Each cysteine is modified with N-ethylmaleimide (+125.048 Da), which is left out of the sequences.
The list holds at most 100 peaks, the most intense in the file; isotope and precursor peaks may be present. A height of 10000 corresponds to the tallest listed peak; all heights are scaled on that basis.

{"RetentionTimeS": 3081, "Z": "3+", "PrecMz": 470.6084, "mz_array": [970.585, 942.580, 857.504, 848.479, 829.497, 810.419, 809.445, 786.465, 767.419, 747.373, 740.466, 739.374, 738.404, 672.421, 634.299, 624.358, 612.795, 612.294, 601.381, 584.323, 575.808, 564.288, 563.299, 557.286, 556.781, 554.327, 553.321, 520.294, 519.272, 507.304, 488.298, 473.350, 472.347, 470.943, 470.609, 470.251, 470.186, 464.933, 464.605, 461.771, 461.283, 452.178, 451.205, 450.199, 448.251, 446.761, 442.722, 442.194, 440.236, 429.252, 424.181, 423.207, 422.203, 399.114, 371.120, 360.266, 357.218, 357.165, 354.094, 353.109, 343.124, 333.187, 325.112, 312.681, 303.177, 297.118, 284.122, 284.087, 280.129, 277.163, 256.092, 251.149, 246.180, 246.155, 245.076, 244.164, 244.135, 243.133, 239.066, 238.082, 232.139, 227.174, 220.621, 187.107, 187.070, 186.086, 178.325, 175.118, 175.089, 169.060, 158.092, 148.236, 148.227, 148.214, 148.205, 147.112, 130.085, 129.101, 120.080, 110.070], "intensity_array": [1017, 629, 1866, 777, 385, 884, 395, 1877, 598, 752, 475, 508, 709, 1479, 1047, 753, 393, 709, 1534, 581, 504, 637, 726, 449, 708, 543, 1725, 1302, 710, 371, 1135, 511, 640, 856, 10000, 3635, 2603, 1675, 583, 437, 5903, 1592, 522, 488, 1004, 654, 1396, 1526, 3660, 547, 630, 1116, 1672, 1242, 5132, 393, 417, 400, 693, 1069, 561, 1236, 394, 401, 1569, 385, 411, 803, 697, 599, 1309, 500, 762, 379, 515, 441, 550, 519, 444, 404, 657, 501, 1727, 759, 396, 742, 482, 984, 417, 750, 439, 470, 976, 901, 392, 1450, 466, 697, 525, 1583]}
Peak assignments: y1 +R = 175.118, y2 +G = 232.139, y3 +A = 303.177, y4 +H = 440.236, y4++ = 220.621, y5 +L = 553.321, y5++ = 277.163, y6 +A = 624.358, y6++ = 312.681, y7 +N = 738.404, y8 +A = 809.445, y9++ +I = 461.771, b4 = 488.298, b5 +I = 601.381, b6 +A = 672.421, b7 +N = 786.465, b8 +A = 857.504, b8++ = 429.252, b9 +L = 970.585, y1-NH3 = 158.092, p-H2O+++ = 464.605, p-NH3+++ = 464.933, p+++ = 470.609, immonium H = 110.070, immonium F = 120.080, p+++ M+1 = 470.943, y5 M+1 = 554.327
Best match: RLFAIANALHAGR (99%)
PTMs: none; Molecular formula: C63H104N22O15; Monoisotopic mass: 1408.8052 Da; Precursor mass error: -1.3 ppm; Matched intensity: 37%; Bond coverage: 9 of 12

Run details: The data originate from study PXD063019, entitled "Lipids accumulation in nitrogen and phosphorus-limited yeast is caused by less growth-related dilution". The study's record names Yarrowia lipolytica and Rhodotorula toruloides. Recorded for this sample: strain: IFO0880; material: cells; method: label-free data-dependent acquisition, Orbitrap Fusion Lumos. Proteolysis was carried out with trypsin. The spectra were recorded with HCD fragmentation.